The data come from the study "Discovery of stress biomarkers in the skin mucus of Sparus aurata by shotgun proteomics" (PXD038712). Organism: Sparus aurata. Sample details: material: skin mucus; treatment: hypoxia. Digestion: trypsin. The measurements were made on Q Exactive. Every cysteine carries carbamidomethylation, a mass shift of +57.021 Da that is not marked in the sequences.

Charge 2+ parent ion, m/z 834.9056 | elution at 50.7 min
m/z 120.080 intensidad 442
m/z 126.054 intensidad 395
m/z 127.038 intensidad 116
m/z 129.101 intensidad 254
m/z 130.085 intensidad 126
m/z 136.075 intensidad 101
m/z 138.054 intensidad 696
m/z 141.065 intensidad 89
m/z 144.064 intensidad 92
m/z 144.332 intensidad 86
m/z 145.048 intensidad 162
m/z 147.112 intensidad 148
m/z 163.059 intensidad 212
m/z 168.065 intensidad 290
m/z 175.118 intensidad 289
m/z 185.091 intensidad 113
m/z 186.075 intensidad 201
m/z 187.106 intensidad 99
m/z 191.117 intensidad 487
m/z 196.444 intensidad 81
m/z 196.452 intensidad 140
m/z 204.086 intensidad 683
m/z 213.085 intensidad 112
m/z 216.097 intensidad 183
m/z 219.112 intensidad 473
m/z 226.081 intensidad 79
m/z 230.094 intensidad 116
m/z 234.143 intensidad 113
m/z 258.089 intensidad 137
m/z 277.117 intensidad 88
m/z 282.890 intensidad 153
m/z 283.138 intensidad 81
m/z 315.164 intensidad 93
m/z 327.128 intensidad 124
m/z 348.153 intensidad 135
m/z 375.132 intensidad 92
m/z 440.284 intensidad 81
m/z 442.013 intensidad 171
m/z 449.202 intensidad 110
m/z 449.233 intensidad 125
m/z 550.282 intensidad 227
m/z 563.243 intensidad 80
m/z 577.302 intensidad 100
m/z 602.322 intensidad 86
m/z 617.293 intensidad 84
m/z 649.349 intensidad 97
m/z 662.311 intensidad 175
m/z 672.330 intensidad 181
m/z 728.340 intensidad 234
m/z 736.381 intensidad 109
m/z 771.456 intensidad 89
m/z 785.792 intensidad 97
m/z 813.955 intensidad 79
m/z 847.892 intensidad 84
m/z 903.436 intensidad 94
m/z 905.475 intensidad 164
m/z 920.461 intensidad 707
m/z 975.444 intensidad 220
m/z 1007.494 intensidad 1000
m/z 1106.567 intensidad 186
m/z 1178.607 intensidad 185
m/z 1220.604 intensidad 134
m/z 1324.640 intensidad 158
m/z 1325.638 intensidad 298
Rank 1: AFETNVSPSSVTTNSK, confident, 99%
PTMs: none | Molecular formula: C70H113N19O28 | Monoisotopic mass: 1667.8002 Da | Mass error: -2.2 ppm | Matched intensity: 42% | Bond coverage: 12 of 15 | Source protein: Zgc:171452 (A0A671YRD9) | Precursor neutral mass: 1667.797 Da | Order not shown by the fragments: A1-F2, P8-S9, T13-N14
Assigned peaks:
120.080 → immonium F
129.101 → y1-H2O
130.085 → y1-NH3
147.112 → y1
191.117 → a2
219.112 → b2
234.143 → y2
315.164 → int TNV
348.153 → b3
449.202 → b4
449.233 → y4
550.282 → y5
563.243 → b5
649.349 → y6
662.311 → b6
736.381 → y7
903.436 → y9-NH3
920.461 → y9
1007.494 → y10
1106.567 → y11
1220.604 → y12